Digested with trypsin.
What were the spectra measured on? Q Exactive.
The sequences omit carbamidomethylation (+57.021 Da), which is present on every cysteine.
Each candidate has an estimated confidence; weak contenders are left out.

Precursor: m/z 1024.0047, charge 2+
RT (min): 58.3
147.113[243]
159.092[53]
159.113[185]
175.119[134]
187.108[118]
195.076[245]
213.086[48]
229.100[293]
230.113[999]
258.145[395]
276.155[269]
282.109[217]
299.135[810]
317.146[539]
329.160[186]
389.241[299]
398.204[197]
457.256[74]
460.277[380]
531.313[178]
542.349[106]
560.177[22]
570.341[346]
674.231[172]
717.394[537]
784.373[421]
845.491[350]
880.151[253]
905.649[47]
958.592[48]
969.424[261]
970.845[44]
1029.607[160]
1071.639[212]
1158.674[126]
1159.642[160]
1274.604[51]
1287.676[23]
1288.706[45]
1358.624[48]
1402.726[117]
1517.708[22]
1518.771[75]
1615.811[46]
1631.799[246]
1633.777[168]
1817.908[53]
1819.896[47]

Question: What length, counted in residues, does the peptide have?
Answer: Residue count: 18.

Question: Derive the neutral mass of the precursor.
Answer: It is 2045.995 Da, since (m/z − 1.00728) × 2 gives that value.

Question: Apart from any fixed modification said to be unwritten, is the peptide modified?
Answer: Nope.

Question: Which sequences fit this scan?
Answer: TQSVNDDEEALKWAAIEK
Certainty: 99%

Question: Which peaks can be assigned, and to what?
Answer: 147.113 (y1); 159.092 (imm. W); 159.113 (int(SV-CO)); 187.108 (int(SV)); 213.086 (b2-NH3); 230.113 (b2); 258.145 (y2-H2O); 276.155 (y2); 299.135 (b3-H2O); 317.146 (b3); 329.160 (int(WAA)); 389.241 (y3); 398.204 (b4-H2O); 457.256 (int(KWAA)); 460.277 (y4); 531.313 (y5); 717.394 (y6); 845.491 (y7); 1029.607 (y9); 1402.726 (y12); 1631.799 (y14); 1817.908 (y16)

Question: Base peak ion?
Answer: The annotation at m/z 230.113 is b2, which stands for the first 2 residues (TQ), charge 1+.

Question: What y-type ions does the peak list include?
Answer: y1, y2, y3, y4, y5, y6, y7, y9, y12, y14 and y16.

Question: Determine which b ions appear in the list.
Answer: b2 and b3.

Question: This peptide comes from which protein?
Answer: ABC transporter G family member 36 (ABCG36, Q9XIE2), residues 43 to 60 (other genes whose proteins hold it: 1).